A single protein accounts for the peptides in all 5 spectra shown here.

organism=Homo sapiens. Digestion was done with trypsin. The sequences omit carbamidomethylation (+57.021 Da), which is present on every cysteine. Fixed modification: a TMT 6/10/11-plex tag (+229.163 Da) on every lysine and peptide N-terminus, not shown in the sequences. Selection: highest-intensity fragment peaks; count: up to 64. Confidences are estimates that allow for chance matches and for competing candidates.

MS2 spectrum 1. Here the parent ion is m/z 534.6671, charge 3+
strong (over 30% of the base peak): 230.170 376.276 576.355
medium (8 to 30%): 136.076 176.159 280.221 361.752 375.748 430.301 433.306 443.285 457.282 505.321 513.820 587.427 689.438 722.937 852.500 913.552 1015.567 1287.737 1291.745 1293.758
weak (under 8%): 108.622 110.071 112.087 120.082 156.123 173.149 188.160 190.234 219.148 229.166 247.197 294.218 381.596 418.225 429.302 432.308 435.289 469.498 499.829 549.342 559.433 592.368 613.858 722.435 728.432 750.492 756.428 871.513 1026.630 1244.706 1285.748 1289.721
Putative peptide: KYYLAEK [firm, 99%]
Fragment ions:
376.276: y1
505.321: y2
576.355: y3
689.438: y4
852.500: y5
1015.567: y6
587.427: b1
294.218: b1^2
750.492: b2
375.748: b2^2
913.552: b3
457.282: b3^2
1026.630: b4
513.820: b4^2
549.342: b5^2
613.858: b6^2
559.433: a1
136.076: Y immonium
230.170: cleaved tag

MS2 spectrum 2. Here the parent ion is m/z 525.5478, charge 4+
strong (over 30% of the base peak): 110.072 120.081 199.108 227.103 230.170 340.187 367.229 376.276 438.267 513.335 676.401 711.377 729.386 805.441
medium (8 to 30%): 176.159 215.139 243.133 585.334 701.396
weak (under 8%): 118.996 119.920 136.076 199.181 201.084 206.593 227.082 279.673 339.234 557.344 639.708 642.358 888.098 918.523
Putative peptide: HAFGSIPEIIEYHK [firm, 99%]
Fragment ions:
376.276: y1
513.335: y2
676.401: y3
805.441: y4
918.523: y5
367.229: b1
438.267: b2
585.334: b3
642.358: b4
729.386: b5
711.377: b5-H2O
339.234: a1
557.344: a3
701.396: a5
199.108: int(PE-CO)
215.139: int(EI-CO)
227.103: int(PE)
243.133: int(EI)
340.187: int(IPE)
110.072: H immonium
120.081: F immonium
136.076: Y immonium
230.170: cleaved tag

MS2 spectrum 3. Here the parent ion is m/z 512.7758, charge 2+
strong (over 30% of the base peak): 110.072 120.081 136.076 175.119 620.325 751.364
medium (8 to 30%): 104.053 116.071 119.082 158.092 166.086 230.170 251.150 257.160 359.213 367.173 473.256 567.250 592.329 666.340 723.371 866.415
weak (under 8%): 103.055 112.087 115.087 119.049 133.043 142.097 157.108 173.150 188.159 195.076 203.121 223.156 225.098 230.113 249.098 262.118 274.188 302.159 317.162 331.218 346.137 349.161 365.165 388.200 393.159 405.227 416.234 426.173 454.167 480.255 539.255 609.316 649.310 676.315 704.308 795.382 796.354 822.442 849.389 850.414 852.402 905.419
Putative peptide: EGGFMVR [good, 95%]
Fragment ions:
175.119: y1
274.188: y2
405.227: y3
609.316: y5
666.340: y6
359.213: b1
416.234: b2
473.256: b3
620.325: b4
751.364: b5
157.108: y1-H2O
158.092: y1-NH3
257.160: y2-NH3
388.200: y3-NH3
649.310: y6-NH3
331.218: a1
592.329: a4
723.371: a5
262.118: int(GGF)
393.159: int(GGFM)
104.053: M immonium
112.087: R-NH3 immonium
120.081: F immonium
230.170: cleaved tag

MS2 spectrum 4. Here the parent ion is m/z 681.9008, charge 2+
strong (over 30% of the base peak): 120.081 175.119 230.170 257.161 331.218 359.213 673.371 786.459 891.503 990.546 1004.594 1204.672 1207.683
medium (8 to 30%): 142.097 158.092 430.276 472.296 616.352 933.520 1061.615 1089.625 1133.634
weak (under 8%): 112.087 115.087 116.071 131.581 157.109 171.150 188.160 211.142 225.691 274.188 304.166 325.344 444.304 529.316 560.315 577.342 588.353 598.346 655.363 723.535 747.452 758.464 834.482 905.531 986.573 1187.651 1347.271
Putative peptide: ELGSGLFGVVR [firm, 99%]
Fragment ions:
175.119: y1
274.188: y2
430.276: y4
577.342: y5
747.452: y7
834.482: y8
891.503: y9
1004.594: y10
359.213: b1
472.296: b2
529.316: b3
616.352: b4
673.371: b5
786.459: b6
933.520: b7
990.546: b8
1089.625: b9
157.109: y1-H2O
158.092: y1-NH3
257.161: y2-NH3
560.315: y5-NH3
986.573: y10-H2O
598.346: b4-H2O
655.363: b5-H2O
331.218: a1
444.304: a2
588.353: a4
758.464: a6
905.531: a7
1061.615: a9
304.166: int(FGV)
112.087: R-NH3 immonium
120.081: F immonium
230.170: cleaved tag

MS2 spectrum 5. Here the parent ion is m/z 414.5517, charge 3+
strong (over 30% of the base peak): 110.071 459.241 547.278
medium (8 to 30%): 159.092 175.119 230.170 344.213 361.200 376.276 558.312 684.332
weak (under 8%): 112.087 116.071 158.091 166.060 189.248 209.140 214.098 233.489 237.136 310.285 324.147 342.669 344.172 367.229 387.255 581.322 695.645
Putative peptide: NDVHWWR [firm, 99%]
Fragment ions:
175.119: y1
361.200: y2
547.278: y3
684.332: y4
342.669: y4^2
344.213: b1
459.241: b2
558.312: b3
158.091: y1-NH3
344.172: y2-NH3
209.140: int(VH-CO)
237.136: int(VH)
324.147: int(HW)
110.071: H immonium
112.087: R-NH3 immonium
159.092: W immonium
230.170: cleaved tag

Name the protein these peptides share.
Tyrosine-protein kinase Tec (TEC, P42680).

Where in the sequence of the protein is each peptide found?
NDVHWWR (212-218), EGGFMVR (267-273), KYYLAEK (311-317), HAFGSIPEIIEYHK (318-331), ELGSGLFGVVR (375-385).

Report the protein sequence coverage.
The coverage comes to 46 of 631 residues, or 7%.